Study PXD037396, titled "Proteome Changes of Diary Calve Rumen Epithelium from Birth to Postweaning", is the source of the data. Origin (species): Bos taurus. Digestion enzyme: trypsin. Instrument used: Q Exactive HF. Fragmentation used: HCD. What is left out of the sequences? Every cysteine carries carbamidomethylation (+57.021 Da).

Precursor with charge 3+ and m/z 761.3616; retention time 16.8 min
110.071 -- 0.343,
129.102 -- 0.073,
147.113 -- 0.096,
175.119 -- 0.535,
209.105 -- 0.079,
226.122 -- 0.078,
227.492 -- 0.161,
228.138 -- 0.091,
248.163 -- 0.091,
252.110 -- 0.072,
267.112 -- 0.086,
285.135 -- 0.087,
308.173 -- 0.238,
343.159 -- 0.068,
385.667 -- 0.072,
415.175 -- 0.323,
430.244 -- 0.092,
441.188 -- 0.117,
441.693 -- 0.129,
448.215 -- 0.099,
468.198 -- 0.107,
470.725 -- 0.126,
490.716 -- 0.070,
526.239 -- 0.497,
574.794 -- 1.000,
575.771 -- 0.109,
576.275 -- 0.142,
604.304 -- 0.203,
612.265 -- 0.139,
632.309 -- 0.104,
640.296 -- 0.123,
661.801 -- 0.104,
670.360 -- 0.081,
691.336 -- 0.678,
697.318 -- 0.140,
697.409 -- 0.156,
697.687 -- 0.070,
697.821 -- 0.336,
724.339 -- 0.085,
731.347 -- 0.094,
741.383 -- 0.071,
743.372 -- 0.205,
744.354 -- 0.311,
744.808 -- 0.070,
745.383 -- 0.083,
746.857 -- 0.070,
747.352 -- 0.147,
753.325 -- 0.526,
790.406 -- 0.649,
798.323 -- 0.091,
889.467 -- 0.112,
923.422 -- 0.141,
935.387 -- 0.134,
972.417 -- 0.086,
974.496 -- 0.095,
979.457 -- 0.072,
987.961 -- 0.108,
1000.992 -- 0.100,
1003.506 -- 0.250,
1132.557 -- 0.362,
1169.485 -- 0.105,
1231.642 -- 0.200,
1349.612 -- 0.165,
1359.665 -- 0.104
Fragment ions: y1 +R (175.119), y4 +GPT (430.244), y6 +SS (604.304), y7 +S (691.336), y8 +V (790.406), y9 +V (889.467), y10 +N (1003.506), y11 +E (1132.557), y12 +V (1231.642), y13 +Q (1359.665), y18^2 (987.961), b3 +VAH (308.173), b8 (923.422), b9^2 +Q (526.239), b10^2 +V (575.771), b11^2 +E (640.296), b12^2 +N (697.318), b13^2 +V (746.857), y18-17^2 (979.457), AH internal (209.105), HN internal (252.110), VEN internal (343.159), HNY internal (415.175), imm. H (110.071), b10^2 iso1 (576.275)
Ranked matches:
* VAHNYNSHQVENVVSSSGPTR (fairly high, 90%)
Formula: C95H148N32O34
Calculated monoisotopic mass: 2281.0836 Da
Bond coverage: 11 of 20
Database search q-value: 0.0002
Protein match: Laminin subunit beta 3 (LAMB3, F1MMK1)
Position in protein: 73-93
Organism: Bos taurus
Residues the ladder does not order: V1-H3, N4-H8, G18-T20